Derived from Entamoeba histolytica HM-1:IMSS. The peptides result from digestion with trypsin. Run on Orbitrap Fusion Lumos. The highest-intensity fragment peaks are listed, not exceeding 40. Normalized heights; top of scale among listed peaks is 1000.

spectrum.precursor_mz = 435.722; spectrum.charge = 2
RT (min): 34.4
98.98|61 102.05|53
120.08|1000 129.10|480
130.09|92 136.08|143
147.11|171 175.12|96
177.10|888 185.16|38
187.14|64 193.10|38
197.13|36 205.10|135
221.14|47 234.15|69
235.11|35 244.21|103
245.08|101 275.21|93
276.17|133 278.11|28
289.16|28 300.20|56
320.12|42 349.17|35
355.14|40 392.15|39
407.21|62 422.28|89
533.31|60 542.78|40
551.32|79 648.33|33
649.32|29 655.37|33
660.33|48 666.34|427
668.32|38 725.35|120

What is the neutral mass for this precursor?
869.429 Da, the result of (m/z minus 1.00728) times 2.

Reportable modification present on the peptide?
No.

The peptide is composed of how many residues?
It contains 7 residues.

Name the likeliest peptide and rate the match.
GFDEFKK [very strong]

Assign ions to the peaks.
147.11 y1 +K, 275.21 y2 +K, 422.28 y3 +F, 551.32 y4 +E, 666.34 y5 +D, 407.21 y6++ +F, 205.10 b2 +GF, 320.12 b3 +D, 129.10 y1-H2O, 130.09 y1-NH3, 533.31 y4-H2O, 648.33 y5-H2O, 649.32 y5-NH3, 177.10 a2, 245.08 int. DE, 276.17 int. FK, 392.15 int. FDE, 102.05 imm(E), 120.08 imm(F)

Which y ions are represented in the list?
y1, y2, y3, y4, y5 and y6.

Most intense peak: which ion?
The peak at m/z 120.08 is imm(F): the immonium ion of phenylalanine.